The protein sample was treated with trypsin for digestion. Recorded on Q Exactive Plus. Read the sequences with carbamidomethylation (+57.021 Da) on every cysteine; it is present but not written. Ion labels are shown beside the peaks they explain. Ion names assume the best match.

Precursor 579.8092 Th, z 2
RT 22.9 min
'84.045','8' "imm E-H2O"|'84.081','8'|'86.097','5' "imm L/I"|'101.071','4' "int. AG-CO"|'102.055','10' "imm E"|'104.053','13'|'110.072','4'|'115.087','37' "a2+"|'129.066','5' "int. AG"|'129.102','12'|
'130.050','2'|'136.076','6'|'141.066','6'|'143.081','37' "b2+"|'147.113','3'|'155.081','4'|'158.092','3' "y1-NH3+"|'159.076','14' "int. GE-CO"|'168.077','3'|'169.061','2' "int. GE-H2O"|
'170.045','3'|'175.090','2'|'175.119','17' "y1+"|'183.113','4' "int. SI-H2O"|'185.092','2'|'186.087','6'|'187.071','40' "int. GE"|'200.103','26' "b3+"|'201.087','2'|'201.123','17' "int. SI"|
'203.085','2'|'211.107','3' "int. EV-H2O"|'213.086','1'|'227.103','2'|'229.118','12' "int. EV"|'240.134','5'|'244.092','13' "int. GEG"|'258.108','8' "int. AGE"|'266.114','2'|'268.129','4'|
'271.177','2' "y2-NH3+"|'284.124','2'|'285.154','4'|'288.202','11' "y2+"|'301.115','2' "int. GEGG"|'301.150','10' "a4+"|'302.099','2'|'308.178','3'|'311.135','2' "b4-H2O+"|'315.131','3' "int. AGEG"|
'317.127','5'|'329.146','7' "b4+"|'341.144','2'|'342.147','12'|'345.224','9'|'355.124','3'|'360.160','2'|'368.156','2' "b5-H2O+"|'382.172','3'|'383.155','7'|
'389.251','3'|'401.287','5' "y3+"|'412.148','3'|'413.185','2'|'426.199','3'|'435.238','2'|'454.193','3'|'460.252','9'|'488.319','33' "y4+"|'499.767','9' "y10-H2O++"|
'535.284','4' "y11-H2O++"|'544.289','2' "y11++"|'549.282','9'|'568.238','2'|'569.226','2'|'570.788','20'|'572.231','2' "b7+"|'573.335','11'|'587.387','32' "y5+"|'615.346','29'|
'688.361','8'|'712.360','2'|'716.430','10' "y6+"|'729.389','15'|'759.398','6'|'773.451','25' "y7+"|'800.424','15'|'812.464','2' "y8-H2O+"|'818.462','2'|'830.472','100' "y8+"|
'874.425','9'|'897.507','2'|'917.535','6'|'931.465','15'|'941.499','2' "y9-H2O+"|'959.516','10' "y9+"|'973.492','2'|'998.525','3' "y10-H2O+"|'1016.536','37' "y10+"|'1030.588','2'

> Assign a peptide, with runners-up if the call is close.
AAGEGGEVSIIR
ID confidence: 99%

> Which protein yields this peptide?
Salivary secreted peptide (NEZAVI_LOCUS13251, A0A9P0MVD9), residues 141 to 152.

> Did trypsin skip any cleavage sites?
None.

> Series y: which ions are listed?
y1, y2, y3, y4, y5, y6, y7, y8, y9, y10 and y11.

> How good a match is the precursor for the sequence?
The expected m/z is 579.8093, making the error -0.2 ppm.